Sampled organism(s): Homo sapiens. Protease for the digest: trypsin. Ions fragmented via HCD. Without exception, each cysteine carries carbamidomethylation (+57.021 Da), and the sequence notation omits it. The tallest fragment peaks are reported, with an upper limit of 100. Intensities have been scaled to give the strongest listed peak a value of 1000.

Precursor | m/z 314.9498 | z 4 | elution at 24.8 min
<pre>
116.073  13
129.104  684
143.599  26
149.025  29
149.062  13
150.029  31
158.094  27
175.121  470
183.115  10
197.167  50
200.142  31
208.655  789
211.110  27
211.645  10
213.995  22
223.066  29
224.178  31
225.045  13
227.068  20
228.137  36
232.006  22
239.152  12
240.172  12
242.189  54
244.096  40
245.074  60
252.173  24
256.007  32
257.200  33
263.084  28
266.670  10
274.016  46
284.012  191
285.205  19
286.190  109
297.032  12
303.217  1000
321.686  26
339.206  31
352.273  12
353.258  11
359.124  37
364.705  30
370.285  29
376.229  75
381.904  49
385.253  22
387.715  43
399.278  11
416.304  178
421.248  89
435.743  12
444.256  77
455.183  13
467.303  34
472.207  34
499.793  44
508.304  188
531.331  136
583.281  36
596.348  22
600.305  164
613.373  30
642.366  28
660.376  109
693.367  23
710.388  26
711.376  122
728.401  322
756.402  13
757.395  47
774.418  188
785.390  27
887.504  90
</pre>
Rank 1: IKKLNEDLKR
ID confidence: firm
Mods: none; Theoretical neutral mass: 1255.7612 Da; Intensity explained: 64%; From protein: Leucine-rich repeat-containing protein 39 (LRRC39, Q96DD0); Position in protein: 22-31; Protein's organism: Homo sapiens; Observed mass: 1255.770 Da
Interpreted peaks: y1 (175.121), y2 (303.217), y3 (416.304), y3++ (208.655), y4 (531.331), y5 (660.376), y6 (774.418), y6++ (387.715), y7 (887.504), y7++ (444.256), y8++ (508.304), y8+++ (339.206), y9+++ (381.904), b2 (242.189), b3 (370.285), b7++ (421.248), y1-NH3 (158.094), y2-H2O (285.205), y2-NH3 (286.190), y2-NH3++ (143.599), y3-NH3 (399.278), y3-NH3++ (200.142), y5-H2O (642.366), y5-H2O++ (321.686), y6-H2O (756.402), y6-NH3 (757.395), y7-NH3++ (435.743), y8-NH3++ (499.793), b2-H2O (224.178), b3-H2O (352.273), b3-NH3 (353.258), LN internal (228.137), NE internal (244.096), KK internal (257.200), NED internal (359.124), LNED internal (472.207)